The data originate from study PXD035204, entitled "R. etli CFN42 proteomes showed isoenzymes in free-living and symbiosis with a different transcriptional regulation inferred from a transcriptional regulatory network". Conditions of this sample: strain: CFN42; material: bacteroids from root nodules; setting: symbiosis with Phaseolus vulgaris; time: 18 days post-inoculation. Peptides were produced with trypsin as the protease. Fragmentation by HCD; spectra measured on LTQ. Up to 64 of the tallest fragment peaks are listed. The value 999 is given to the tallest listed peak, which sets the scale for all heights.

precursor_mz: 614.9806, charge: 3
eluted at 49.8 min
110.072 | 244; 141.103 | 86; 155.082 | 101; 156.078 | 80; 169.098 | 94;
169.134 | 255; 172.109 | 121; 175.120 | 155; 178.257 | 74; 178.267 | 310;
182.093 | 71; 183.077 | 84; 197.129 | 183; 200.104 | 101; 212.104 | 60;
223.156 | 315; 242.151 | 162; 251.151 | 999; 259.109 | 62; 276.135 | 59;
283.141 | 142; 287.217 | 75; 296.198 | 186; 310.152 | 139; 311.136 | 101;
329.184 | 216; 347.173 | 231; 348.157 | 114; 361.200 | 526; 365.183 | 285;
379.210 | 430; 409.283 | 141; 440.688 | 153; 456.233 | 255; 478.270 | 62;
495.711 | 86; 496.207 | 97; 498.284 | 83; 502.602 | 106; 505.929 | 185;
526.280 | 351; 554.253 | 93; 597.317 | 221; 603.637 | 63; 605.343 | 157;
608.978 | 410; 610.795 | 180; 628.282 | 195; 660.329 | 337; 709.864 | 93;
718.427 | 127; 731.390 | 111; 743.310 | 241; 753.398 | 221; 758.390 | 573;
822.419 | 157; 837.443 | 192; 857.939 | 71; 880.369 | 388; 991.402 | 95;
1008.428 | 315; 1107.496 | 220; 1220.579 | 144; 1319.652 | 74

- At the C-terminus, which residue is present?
  It is arginine (R).

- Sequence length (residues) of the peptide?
  Length: 18 residues.

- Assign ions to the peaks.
  175.120 (y1), 456.233 (y4), 628.282 (y6), 743.310 (y7), 880.369 (y8), 440.688 (y8++), 1008.428 (y9), 1107.496 (y10), 554.253 (y10++), 1220.579 (y11), 610.795 (y11++), 1319.652 (y12), 660.329 (y12++), 709.864 (y13++), 758.390 (y14++), 822.419 (y16++), 857.939 (y17++), 200.104 (b2), 991.402 (y9-NH3), 495.711 (y9-H2O++), 496.207 (y9-NH3++), 182.093 (b2-H2O), 183.077 (b2-NH3), 310.152 (b4-H2O), 311.136 (b4-NH3), 605.343 (b7-H2O), 718.427 (b8-H2O), 172.109 (a2), 608.978 (precursor-H2O+++), 141.103 (int. AP-CO), 169.098 (int. AP), 169.134 (int. PV-CO), 197.129 (int. PV), 296.198 (int. PVV), 409.283 (int. PVVL), 110.072 (H immonium)

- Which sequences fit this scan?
  QAGAPVVLVQHDGDSGHR, near certain, 99%

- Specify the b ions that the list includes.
  b2.

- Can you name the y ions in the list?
  y1, y4, y6, y7, y8, y9, y10, y11, y12, y13, y14, y16 and y17.